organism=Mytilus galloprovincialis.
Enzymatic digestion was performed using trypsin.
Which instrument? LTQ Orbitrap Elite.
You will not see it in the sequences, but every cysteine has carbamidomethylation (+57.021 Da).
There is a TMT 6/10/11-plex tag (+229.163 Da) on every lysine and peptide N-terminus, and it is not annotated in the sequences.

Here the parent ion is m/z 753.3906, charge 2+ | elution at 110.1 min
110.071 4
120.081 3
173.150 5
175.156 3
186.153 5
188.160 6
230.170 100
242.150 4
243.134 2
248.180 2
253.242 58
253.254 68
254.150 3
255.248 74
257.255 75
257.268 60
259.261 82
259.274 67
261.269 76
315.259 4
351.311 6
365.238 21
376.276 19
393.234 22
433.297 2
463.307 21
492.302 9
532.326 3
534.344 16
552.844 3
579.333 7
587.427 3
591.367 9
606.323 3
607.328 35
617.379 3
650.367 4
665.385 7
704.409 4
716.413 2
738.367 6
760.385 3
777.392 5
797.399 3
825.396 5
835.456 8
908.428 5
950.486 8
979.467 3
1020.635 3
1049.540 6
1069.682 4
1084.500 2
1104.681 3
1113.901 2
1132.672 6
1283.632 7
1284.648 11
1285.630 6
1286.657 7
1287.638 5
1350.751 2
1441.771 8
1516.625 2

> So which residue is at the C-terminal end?
Lysine, symbol K.

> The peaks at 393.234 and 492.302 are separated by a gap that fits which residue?
Peak-to-peak difference 99.068; matches valine (V), residue mass 99.068.

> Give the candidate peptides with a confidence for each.
YVDMSM[Oxidation]ASK 90%; else YVDM[Oxidation]SMASK 10%

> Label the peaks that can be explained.
376.276: y1 +K | 463.307: y2 +S | 534.344: y3 +A | 393.234: b1 +Y | 492.302: b2 +V | 607.328: b3 +D | 738.367: b4 +M | 825.396: b5 +S | 617.379: y4-CH4SO | 704.409: y5-CH4SO | 835.456: y6-CH4SO | 950.486: y7-CH4SO | 365.238: a1 | 579.333: a3 | 230.170: cleaved tag

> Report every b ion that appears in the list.
b1, b2, b3, b4 and b5.

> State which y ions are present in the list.
y1, y2 and y3.